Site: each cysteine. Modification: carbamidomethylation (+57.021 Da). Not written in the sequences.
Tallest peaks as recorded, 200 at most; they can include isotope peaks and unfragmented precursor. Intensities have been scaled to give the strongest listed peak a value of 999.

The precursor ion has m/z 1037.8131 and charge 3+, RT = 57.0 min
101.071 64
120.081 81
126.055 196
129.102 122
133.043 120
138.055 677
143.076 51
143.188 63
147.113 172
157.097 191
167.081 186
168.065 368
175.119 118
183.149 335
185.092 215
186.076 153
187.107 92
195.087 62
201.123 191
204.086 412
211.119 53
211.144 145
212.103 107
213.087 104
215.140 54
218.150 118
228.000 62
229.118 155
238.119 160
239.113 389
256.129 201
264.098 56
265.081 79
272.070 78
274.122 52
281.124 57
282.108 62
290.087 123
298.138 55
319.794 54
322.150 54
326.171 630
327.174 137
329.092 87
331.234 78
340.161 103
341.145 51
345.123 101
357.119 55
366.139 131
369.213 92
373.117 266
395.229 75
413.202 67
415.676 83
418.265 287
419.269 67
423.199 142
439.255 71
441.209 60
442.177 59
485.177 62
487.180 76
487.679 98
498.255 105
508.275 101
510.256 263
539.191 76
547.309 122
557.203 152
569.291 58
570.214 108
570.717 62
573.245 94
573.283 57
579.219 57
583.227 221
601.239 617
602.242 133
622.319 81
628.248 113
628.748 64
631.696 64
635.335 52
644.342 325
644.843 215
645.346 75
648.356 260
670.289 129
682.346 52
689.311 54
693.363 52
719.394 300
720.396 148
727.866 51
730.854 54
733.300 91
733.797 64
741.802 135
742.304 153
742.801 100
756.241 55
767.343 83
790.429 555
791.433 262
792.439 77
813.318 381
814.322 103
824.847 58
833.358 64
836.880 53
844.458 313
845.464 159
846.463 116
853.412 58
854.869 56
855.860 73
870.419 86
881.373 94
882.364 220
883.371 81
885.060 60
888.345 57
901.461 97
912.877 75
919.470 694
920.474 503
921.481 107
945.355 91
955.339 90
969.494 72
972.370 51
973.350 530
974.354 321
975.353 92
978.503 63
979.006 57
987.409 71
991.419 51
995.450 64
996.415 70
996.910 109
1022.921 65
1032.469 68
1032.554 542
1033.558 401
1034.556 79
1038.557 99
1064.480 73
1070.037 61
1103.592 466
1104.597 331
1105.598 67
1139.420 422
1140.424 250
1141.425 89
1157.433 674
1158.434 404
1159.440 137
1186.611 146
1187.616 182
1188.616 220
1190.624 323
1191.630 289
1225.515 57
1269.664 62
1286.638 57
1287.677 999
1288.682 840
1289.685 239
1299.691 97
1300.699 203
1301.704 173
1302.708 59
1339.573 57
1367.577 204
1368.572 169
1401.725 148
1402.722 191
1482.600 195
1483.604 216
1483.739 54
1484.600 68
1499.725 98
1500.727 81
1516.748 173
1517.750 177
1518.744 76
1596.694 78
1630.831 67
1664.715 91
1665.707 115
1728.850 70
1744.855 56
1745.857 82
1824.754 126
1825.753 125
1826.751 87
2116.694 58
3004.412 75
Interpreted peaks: y13+ (1287.677); y13+ isotope (1288.682); y9+ (919.470); b10+ (1157.433); internal PID (326.171); b5+ (601.239); y8+ (790.429); y10+ (1032.554); b8+ (973.350); y9+ isotope (920.474); y11+ (1103.592); b10-H2O+ (1139.420); b10+ isotope (1158.434); y10+ isotope (1033.558); b2+ (239.113); b7+ (813.318); internal PI-CO (183.149); y11+ isotope (1104.597); y13++ (644.342); y12+ (1190.624); b8+ isotope (974.354); y7+ (719.394); y12+ isotope (1191.630); y4+ (418.265); internal CPD (373.117); internal PSPID (510.256); y8+ isotope (791.433); y6+ (648.356); b10-H2O+ isotope (1140.424); y13+ 2nd isotope (1289.685); b5-H2O+ (583.227); b13+ isotope (1483.604); internal PS (185.092); y13++ isotope (644.843); b12+ (1367.577); internal PSA (256.129); b13+ (1482.600); internal PS-CO (157.097); y14+ isotope (1402.722); y2-NH3+ (201.123); internal PS-H2O (167.081); y15+ isotope (1517.750); y15+ (1516.748); y1+ (147.113); b12+ isotope (1368.572); internal PSA-H2O (238.119); internal ID (229.118); b13++ isotope (742.304); internal PDCPS (557.203); y7+ isotope (720.396); y14+ (1401.725); internal PI (211.144); b4-H2O+ (423.199); internal PID isotope (327.174); b10+ 2nd isotope (1159.440); b13++ (741.802); b5+ isotope (602.242); b16+ (1824.754); b16+ isotope (1825.753); y1-H2O+ (129.102); y5+ (547.309); imm C(cam) (133.043); y2+ (218.150); b18-NH3++ isotope (996.910); b10-H2O++ (570.214); y9+ 2nd isotope (921.481); b4-H2O++ (212.103); internal PSALE (498.255); internal PD (213.087); b7+ isotope (814.322); b3+ (340.161); internal CPS (345.123); b13++ 2nd isotope (742.801); y15-NH3+ (1499.725); y9-H2O+ (901.461); a5+ (573.245); internal PSAL (369.213); b8+ 2nd isotope (975.353); a8+ (945.355); b8-H2O+ (955.339); b10-H2O+ 2nd isotope (1141.425); b16+ 2nd isotope (1826.751); y17+ isotope (1745.857); y15-NH3+ isotope (1500.727); y10+ 2nd isotope (1034.556); y3+ (331.234); y8+ 2nd isotope (792.439); b8++ (487.180); y15+ 2nd isotope (1518.744); b16++ (912.877); y13++ 2nd isotope (645.346); internal PSPI (395.229); b15++ (855.860); y19-NH3++ (969.494); internal PIDL (439.255); b18-NH3++ (996.415); b13+ 2nd isotope (1484.600); internal SPID (413.202); y4+ isotope (419.269); y11+ 2nd isotope (1105.598); b10-H2O++ isotope (570.717); y13-H2O+ (1269.664); y21++ (1070.037); b4+ (441.209); internal CPSP (442.177); internal PSALEA (569.291); a12+ (1339.573); b10++ (579.219); y17+ (1744.855); b3-H2O+ (322.150); a2+ (211.119); y13-H2O++ (635.335)
Assignment: THTTCPDCPSPIDLS[+27.9949]NPSALEAATESLAK (confidence 0.90)
Elemental formula: C129H207N35O50S2 | Precursor mass error: +0.1 ppm | Share of listed intensity explained: 72% | Source protein: Fetuin-B (Fetub, Q9QXC1) | Protein positions: 150-178 | Protein's organism: Mus musculus | Order taken from the database: T1-H2, P6-D7, P9-S10, P11-I12

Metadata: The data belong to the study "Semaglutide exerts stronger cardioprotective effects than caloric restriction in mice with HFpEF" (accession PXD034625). This sample is of Mus musculus origin. Conditions of this sample: material: blood plasma. The proteins underwent trypsin digestion. The data were collected using HCD fragmentation.